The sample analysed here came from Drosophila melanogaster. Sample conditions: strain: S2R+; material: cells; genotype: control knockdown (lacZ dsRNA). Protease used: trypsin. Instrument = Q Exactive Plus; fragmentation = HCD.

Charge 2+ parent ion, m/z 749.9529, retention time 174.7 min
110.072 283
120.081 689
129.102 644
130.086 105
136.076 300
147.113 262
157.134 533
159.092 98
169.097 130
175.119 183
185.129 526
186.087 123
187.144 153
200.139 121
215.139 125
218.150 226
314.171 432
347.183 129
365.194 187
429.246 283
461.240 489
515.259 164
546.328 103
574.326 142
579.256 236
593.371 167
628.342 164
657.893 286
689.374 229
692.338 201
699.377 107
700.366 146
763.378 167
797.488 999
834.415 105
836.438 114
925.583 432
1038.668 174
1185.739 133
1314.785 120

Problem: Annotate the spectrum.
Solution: 147.113 y1 +K; 218.150 y2 +A; 797.488 y7; 925.583 y8 +K; 1038.668 y9 +L; 1185.739 y10 +F; 593.371 y10^2; 1314.785 y11 +E; 657.893 y11^2; 185.129 b2 +AI; 314.171 b3 +E; 461.240 b4 +F; 574.326 b5 +L; 129.102 y1-18; 130.086 y1-17; 200.139 y2-18; 157.134 a2; 546.328 a5; 120.081 immonium F

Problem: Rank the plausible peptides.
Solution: AIEFLKPLQQLAK (very strong, 99%)

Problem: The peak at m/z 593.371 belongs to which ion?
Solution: The ion y10^2 gives the peak at m/z 593.371; it corresponds to the last 10 residues (FLKPLQQLAK), charge 2+.